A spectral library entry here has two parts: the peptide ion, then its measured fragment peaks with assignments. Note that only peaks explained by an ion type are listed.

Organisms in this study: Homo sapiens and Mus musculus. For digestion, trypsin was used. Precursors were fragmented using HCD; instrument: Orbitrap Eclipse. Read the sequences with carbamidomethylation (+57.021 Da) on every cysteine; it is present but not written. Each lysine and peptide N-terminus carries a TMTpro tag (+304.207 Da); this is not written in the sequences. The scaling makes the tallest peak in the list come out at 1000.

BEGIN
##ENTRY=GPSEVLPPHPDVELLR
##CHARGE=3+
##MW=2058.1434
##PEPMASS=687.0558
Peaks
(175.119, 211) <y1>
(201.124, 45) <internal-EV-CO>
(207.124, 65) <internal-PH-CO>
(213.087, 95) <internal-PD>
(229.118, 48) <internal-EV>
(235.119, 196) <internal-PH>
(305.214, 163) <intact tag>
(312.155, 57) <internal-PDV>
(362.236, 168) <b1>
(401.287, 73) <y3>
(421.243, 49) <y7++>
(441.198, 87) <internal-PDVE>
(489.772, 51) <y8++>
(528.311, 91) <b3-H2O>
(546.320, 114) <b3>
(554.282, 48) <internal-PDVEL>
(586.824, 110) <y10++>
(629.398, 299) <y5>
(647.368, 122) <a4>
(657.353, 69) <b4-H2O>
(675.363, 1000) <b4>
(727.400, 47) <y6-NH3>
(744.425, 76) <y6>
(746.435, 123) <a5>
(774.431, 668) <b5>
(841.476, 619) <y7>
(887.514, 263) <b6>
(978.534, 124) <y8>
(1075.588, 261) <y9>
(1172.640, 329) <y10>
END
Estimated confidence: very high, 99%

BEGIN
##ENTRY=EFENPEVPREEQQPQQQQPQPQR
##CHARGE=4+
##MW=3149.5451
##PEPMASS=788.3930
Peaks
(120.081, 62) <imm(F)>
(175.119, 204) <y1>
(198.124, 114) <internal-QP-CO>
(199.107, 63) <internal-PE-CO>
(209.092, 58) <internal-PE-H2O>
(226.118, 475) <internal-QP>
(227.102, 189) <internal-PE>
(257.124, 105) <internal-QQ>
(305.214, 130) <intact tag>
(354.177, 171) <internal-QQP>
(383.204, 310) <y3-NH3>
(400.230, 482) <y3>
(406.263, 61) <a1>
(434.257, 283) <b1>
(553.330, 57) <a2>
(581.325, 197) <b2>
(608.315, 91) <y5-NH3>
(610.294, 59) <internal-PQQQQ>
(625.341, 1000) <y5>
(710.368, 299) <b3>
(736.374, 139) <y6-NH3>
(753.400, 169) <y6>
(768.363, 107) <internal-PREEQQ>
(796.415, 78) <a4>
(824.410, 562) <b4>
(830.910, 110) <b11++>
(864.432, 98) <y7-NH3>
(881.455, 268) <y7>
(894.939, 262) <b12++>
(958.968, 365) <b13++>
(992.491, 137) <y8-NH3>
(1009.517, 291) <y8>
(1050.506, 169) <b6>
(1071.524, 79) <b15++>
(1120.549, 60) <y9-NH3>
(1121.549, 63) <y9-NH3 isotope>
(1149.573, 88) <b7>
(1234.629, 236) <y10>
END
Estimated confidence: very high, 99%

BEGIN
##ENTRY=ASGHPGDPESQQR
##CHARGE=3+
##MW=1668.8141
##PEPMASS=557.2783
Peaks
(155.081, 47) <internal-PG>
(158.092, 22) <y1-NH3>
(175.119, 93) <y1>
(199.107, 19) <internal-PE-CO>
(216.098, 17) <internal-SQ>
(227.103, 35) <internal-PE>
(270.108, 205) <internal-PGD>
(282.120, 13) <internal-SGH>
(286.151, 30) <y2-NH3>
(303.177, 23) <y2>
(305.214, 61) <intact tag>
(314.135, 16) <internal-PES>
(329.185, 64) <b4++>
(348.257, 31) <a1>
(372.685, 39) <y6++>
(376.251, 97) <b1>
(414.210, 13) <y3-NH3>
(431.236, 26) <y3>
(435.289, 16) <a2>
(442.194, 23) <internal-PESQ>
(445.274, 13) <b2-H2O>
(463.284, 130) <b2>
(463.736, 47) <b7++>
(492.310, 37) <a3>
(496.203, 12) <internal-PGDPE>
(498.230, 12) <y9-H2O++>
(501.242, 18) <y4-NH3>
(502.295, 34) <b3-H2O>
(507.236, 36) <y9++>
(518.268, 161) <y4>
(520.305, 465) <b3>
(570.252, 19) <internal-PESQQ>
(629.302, 19) <y5-H2O>
(629.369, 199) <a4>
(647.310, 65) <y5>
(657.364, 157) <b4>
(726.352, 38) <y6-H2O>
(727.337, 76) <y6-NH3>
(744.363, 1000) <y6>
(859.390, 42) <y7>
(916.411, 143) <y8>
(996.437, 12) <y9-NH3>
(1013.463, 201) <y9>
END
Estimated confidence: very high, 99%